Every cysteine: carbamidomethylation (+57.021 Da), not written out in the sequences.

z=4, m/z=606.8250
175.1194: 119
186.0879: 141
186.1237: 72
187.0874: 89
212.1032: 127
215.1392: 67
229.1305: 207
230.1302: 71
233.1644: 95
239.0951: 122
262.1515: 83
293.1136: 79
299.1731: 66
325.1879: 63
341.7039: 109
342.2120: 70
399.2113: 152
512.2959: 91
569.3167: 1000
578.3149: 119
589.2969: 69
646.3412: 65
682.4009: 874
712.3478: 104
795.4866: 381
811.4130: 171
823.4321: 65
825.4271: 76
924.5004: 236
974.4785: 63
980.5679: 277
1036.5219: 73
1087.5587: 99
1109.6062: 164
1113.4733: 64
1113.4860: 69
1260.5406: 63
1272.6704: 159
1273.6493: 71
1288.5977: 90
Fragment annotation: y1+ +R 175.1194, y2+ +S 262.1515, y3+ +H 399.2113, y4+ +I 512.2959, y5+ +G 569.3167, y6+ +I 682.4009, y6++ 341.7039, y7+ +I 795.4866, y9+ +GQ 980.5679, y10+ +E 1109.6062, y11+ +Y 1272.6704, b2+ +GK(+43.01) 229.1305, b3+ +L 342.2120, b9+ 924.5004, b2-NH3+ 212.1032, b3-NH3+ 325.1879, b10-NH3+ 1036.5219, internal GQ 186.0879, internal YE 293.1136, internal GQI 299.1731
Match: GK(+43.01)LFLGHGAEVYEGQIIGIHSR
Reliability: 80%
Lower-ranked matches: (+43.01)-GKLFLGHGAEVYEGQIIGIHSR, 10%
Same sequence; the site is what is uncertain.
Measured neutral mass: 2423.271 Da

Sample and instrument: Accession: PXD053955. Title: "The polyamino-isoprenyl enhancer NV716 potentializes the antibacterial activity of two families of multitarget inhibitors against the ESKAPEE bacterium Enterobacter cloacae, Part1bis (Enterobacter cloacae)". The sample was obtained from Enterobacter cloacae. Proteolysis was carried out with trypsin. Which instrument? Q Exactive Plus. Note that fragments of known charge are reported as if singly charged.